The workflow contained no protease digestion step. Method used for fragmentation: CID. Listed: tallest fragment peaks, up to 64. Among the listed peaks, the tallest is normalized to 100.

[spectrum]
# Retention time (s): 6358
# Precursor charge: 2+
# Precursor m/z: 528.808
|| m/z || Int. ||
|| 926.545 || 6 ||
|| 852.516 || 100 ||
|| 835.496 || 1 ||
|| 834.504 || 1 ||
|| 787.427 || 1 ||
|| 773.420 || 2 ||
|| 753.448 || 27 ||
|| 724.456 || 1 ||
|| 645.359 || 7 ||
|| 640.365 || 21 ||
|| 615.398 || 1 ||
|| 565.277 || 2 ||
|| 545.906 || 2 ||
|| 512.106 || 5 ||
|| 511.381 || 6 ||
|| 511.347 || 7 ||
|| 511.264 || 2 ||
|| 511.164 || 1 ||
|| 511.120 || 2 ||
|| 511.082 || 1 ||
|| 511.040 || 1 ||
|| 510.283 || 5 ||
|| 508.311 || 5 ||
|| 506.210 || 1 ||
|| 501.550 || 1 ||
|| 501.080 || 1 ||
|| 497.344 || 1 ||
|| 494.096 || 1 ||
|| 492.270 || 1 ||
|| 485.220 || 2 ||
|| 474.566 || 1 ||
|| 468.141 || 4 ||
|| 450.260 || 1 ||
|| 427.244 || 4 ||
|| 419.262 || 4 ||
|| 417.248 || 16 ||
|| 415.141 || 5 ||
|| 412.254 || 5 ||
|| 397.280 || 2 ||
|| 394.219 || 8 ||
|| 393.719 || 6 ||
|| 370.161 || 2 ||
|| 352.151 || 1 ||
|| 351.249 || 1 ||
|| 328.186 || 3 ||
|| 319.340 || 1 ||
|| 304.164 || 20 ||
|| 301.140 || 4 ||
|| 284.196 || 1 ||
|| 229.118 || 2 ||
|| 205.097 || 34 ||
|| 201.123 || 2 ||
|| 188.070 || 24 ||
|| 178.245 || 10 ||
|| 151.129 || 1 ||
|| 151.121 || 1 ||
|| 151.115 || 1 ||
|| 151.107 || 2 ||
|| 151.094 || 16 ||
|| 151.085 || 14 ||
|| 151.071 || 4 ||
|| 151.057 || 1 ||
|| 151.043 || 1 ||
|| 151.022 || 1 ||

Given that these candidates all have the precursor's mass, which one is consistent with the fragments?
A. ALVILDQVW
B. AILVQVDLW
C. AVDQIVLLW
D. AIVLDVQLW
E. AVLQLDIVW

Best fit: E
b and y ions with a match: 7 for A, 3 for B, 2 for C, 5 for D and 10 for E.

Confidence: 99%
Peak assignments: 201.123 -> internal LD-28, 205.097 -> y1, 229.118 -> internal LD, 284.196 -> b3, 304.164 -> y2, 328.186 -> internal DIV, 412.254 -> b4, 417.248 -> y3, 508.311 -> b5-17, 640.365 -> b6, 645.359 -> y5, 753.448 -> b7, 773.420 -> y6, 834.504 -> b8-18, 835.496 -> b8-17, 852.516 -> b8